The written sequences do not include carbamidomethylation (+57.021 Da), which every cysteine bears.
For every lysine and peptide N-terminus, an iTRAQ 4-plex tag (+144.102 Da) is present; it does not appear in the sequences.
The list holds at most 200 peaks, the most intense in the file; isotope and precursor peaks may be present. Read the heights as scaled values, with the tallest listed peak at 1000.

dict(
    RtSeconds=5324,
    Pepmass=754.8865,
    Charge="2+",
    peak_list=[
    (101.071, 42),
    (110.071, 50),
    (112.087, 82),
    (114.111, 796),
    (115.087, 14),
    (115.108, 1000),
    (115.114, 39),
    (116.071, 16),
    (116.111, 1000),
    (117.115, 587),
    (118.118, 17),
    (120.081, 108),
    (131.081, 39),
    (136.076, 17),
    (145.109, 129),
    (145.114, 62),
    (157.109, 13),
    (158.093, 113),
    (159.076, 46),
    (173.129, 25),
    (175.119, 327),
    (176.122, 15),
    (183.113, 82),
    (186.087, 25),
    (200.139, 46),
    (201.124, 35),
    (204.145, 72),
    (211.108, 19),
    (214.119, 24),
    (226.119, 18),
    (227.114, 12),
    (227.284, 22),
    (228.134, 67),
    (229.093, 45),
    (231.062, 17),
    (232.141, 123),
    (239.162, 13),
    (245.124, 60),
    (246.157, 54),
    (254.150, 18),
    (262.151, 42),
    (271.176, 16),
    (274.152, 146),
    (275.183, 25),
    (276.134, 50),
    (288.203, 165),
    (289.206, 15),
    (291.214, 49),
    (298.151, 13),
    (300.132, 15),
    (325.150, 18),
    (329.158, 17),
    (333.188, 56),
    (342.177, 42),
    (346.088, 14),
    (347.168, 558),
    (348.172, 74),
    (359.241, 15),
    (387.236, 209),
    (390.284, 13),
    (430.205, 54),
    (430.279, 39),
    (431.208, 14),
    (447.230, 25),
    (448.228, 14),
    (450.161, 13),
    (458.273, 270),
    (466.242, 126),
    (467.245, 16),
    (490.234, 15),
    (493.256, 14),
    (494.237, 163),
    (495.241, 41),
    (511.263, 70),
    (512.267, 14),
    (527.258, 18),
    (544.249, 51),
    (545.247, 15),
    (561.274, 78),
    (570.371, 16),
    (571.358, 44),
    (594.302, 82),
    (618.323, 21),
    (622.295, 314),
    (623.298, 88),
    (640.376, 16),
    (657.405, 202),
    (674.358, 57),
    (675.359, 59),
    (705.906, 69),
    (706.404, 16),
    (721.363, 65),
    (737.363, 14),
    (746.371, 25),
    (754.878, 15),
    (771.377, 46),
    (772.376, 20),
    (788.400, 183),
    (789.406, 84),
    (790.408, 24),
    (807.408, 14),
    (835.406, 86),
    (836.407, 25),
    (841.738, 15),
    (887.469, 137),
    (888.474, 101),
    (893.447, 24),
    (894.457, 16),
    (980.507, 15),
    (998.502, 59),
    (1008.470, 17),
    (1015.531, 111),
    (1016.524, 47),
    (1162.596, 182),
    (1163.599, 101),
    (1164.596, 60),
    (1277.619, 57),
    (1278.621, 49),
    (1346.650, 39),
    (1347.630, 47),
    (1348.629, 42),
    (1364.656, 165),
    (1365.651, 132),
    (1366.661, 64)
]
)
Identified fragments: {"175.12": "y1+", "262.15": "y2+", "333.19": "y3+", "447.23": "y4+", "561.27": "y5+", "674.36": "y6+", "788.40": "y7+", "887.47": "y8+", "1015.53": "y9+", "1162.60": "y10+", "1277.62": "y11+", "232.14": "b1+", "347.17": "b2+", "494.24": "b3+", "622.30": "b4+", "721.36": "b5+", "835.41": "b6+", "157.11": "y1-H2O+", "158.09": "y1-NH3+", "245.12": "y2-NH3+", "430.21": "y4-NH3+", "544.25": "y5-NH3+", "771.38": "y7-NH3+", "998.50": "y9-NH3+", "329.16": "b2-H2O+", "204.15": "a1+", "466.24": "a3+", "594.30": "a4+", "807.41": "a6+", "746.37": "p-NH3++", "754.88": "p++", "131.08": "int(AS-CO)", "159.08": "int(AS)", "186.09": "int(NA)", "200.14": "int(QV-CO)", "214.12": "int(VN)", "228.13": "int(QV)", "229.09": "int(NN)", "276.13": "int(FQ)", "300.13": "int(NNA)", "342.18": "int(QVN)", "101.07": "imm. Q", "112.09": "imm. R-NH3", "120.08": "imm. F", "145.11": "intact tag", "114.11": "reporter ion", "115.11": "reporter ion", "115.11": "reporter ion", "116.11": "reporter ion", "117.12": "reporter ion", "118.12": "reporter ion 13C", "176.12": "y1+ 13C", "348.17": "b2+ 13C", "431.21": "y4-NH3+ 13C", "467.25": "a3+ 13C", "495.24": "b3+ 13C", "545.25": "y5-NH3+ 13C", "623.30": "b4+ 13C", "772.38": "y7-NH3+ 13C", "789.41": "y7+ 13C", "790.41": "y7+ 13C2", "836.41": "b6+ 13C", "888.47": "y8+ 13C", "1163.60": "y10+ 13C", "1164.60": "y10+ 13C2", "1278.62": "y11+ 13C"}
Suggested sequence: SDFQVNLNNASR (confidence 99%)
Modified residues: only the fixed ones | Molecular formula: C60[13C]3H101N20[15N]O22 | Calculated monoisotopic mass: 1507.7501 Da | Precursor mass error: +5.5 ppm | Share of listed intensity explained: 75% | Bond coverage: 11 of 11 | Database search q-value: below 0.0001 | Protein match: Catenin delta-1 (Ctnnd1, P30999) | Protein positions: 847-858 | Measured neutral mass: 1507.758 Da | Order not fixed by the main ion series: none

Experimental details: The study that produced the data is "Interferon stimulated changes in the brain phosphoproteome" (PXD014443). The biological material was derived from Mus musculus. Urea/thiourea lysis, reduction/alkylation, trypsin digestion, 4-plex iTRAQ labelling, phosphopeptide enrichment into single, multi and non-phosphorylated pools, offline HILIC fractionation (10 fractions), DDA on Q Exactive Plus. Recorded for this sample: material: primary astrocytes; extract: singly phosphorylated peptides; fraction: 2. enzyme=trypsin.